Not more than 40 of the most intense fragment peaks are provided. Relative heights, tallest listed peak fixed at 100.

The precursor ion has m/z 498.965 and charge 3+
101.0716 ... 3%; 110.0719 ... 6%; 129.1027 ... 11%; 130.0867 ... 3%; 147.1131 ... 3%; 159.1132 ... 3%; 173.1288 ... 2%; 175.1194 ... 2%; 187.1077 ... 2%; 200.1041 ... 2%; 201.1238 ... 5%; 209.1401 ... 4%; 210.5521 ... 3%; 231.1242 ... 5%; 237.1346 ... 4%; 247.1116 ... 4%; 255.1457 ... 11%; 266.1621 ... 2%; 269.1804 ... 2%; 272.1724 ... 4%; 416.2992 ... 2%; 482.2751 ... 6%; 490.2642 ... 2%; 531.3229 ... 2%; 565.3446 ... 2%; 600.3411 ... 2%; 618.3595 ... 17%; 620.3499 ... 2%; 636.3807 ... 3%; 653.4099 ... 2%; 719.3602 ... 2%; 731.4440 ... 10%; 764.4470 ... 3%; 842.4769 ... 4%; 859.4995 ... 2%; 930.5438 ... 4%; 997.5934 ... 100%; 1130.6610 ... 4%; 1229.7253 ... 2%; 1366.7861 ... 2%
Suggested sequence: KHVSIAQLSDRLK (confidence 99%)
Formula: C65H115N21O19
Calculated mass: 1493.8678 Da
Share of listed intensity explained: 34%
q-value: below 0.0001
Protein match: Aspartate aminotransferase (aspB, P53001)
Position in protein: 214-226
Measured neutral mass: 1493.873 Da
Assignments: 147.1131 (y1), 416.2992 (y3), 531.3229 (y4), 618.3595 (y5), 731.4440 (y6), 859.4995 (y7), 930.5438 (y8), 1130.6610 (y10), 1229.7253 (y11), 1366.7861 (y12), 266.1621 (b2), 565.3446 (b5), 636.3807 (b6), 764.4470 (b7), 129.1027 (y1-H2O), 130.0867 (y1-NH3), 600.3411 (y5-H2O), 842.4769 (y7-NH3), 101.0716 (imm. Q), 110.0719 (imm. H)

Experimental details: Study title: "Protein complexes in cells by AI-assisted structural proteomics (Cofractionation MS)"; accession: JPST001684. The biological source of the sample is Bacillus subtilis subsp. subtilis str. 168. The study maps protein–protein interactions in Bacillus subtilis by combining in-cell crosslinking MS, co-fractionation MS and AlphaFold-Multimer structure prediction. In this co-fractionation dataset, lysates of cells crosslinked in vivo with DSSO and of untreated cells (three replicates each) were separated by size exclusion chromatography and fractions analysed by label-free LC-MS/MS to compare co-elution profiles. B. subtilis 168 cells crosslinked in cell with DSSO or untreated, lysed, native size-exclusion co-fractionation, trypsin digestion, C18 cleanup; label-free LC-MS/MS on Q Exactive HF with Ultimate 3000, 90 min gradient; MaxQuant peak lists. Sample conditions: strain: 168. Proteolysis: trypsin.